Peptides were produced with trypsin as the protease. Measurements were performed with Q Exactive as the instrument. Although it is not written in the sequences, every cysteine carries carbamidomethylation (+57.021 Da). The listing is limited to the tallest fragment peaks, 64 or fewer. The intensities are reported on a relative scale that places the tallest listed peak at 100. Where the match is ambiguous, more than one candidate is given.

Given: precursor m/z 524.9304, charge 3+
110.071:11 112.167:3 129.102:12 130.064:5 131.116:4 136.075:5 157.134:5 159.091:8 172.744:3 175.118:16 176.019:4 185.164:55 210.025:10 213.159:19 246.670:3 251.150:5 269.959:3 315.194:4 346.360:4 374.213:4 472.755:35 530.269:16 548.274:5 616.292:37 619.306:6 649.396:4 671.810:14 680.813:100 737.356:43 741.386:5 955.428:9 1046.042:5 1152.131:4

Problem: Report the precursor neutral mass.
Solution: Neutral mass = 3 × (m/z − 1.00728) = 1571.769 Da.

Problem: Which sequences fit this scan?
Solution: VLEGDDWERVAQR
Probability: 0.99
Other possibilities: none close

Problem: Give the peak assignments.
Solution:
immonium W: 159.091
y1: 175.118
a2: 185.164
b2: 213.159
y5 2+: 315.194
y3: 374.213
y7 2+: 472.755
y8 2+: 530.269
y10 2+: 616.292
y11-H2O 2+: 671.810
y11 2+: 680.813
y12 2+: 737.356

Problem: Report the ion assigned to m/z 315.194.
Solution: m/z 315.194: y5 2+, the last 5 residues (RVAQR), charge 2+.

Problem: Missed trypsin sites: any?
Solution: The count is 1, after R9.